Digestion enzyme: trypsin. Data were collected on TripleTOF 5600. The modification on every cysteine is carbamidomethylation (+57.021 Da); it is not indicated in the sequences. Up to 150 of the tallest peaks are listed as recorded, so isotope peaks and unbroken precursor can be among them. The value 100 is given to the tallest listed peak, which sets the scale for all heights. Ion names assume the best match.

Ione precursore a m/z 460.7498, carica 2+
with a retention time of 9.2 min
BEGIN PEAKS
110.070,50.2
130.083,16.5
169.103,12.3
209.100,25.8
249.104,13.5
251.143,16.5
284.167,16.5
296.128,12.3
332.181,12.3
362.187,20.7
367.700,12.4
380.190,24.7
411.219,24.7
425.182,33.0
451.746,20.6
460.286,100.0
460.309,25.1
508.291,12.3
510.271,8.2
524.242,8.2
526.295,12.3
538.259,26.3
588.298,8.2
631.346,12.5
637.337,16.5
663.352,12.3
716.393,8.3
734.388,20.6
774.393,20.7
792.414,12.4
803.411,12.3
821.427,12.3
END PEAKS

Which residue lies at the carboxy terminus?
K, that is, lysine.

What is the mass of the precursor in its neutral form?
Multiplying (m/z − 1.00728) by 2 gives a neutral mass of 919.485 Da.

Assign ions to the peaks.
284.167: y2 +HK, 526.295: y4 +EL, 663.352: y5 +H, 332.181: y5 2+, 734.388: y6 +A, 367.700: y6 2+, 821.427: y7 +S, 411.219: y7 2+, 524.242: b5, 637.337: b6 +L, 774.393: b7 +H, 130.083: y1-NH3, 508.291: y4-H2O, 716.393: y6-H2O, 803.411: y7-H2O, 169.103: b2-H2O, 451.746: precursor-H2O 2+, 209.100: internal AH, 362.187: internal HEL-H2O, 380.190: internal HEL, 425.182: internal SAHE, 110.070: immonium H

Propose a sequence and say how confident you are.
* VSAHELHK | 99%

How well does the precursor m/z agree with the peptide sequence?
With a calculated m/z of 460.7511, the error comes to -2.7 ppm.